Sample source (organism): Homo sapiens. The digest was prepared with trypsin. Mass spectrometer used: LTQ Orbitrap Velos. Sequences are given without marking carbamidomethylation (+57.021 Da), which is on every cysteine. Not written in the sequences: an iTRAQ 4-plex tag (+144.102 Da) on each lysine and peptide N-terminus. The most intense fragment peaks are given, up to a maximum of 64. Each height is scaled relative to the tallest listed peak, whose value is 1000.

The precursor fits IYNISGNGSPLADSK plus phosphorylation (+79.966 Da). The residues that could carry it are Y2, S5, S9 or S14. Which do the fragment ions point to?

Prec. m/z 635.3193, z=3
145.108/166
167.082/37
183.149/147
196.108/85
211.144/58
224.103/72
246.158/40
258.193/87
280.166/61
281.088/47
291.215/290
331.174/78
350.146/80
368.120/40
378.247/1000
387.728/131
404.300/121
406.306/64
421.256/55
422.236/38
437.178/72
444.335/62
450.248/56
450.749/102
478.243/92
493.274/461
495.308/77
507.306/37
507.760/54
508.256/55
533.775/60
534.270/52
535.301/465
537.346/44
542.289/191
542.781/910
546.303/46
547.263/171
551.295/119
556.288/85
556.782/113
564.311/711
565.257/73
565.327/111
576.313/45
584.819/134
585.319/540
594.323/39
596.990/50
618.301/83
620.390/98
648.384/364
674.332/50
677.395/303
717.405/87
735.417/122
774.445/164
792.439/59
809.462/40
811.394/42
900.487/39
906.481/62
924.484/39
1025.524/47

The modification must be on S9, not on S5, to fit b5 at 735.417, b6 at 792.439 and b7 at 906.481. Evidence: y2 at 378.247, y3 at 493.274 and y4 at 564.311. Fits S9. Does not fit S14. Looking at b3 at 535.301, b4 at 648.384 and b5 at 735.417, the match is with S9, not with Y2. The site turns out to be S9: IYNISGNGS(+79.97)PLADSK.

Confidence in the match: 99%
Annotated peaks:
378.247 y2
564.311 y4
535.301 b3
493.274 y3
648.384 b4
677.395 y5
291.215 y1
145.108 tag ion
774.445 y6
183.149 int. PL-CO
387.728 y6^2+
735.417 b5
450.749 y8-H3PO4^2+
620.390 a4
717.405 b5-H2O
258.193 b1
906.481 b7
792.439 b6
211.144 int. PL
421.256 b2
546.303 y4-H2O
900.487 y8-H3PO4
422.236 y7-H3PO4^2+
507.306 a3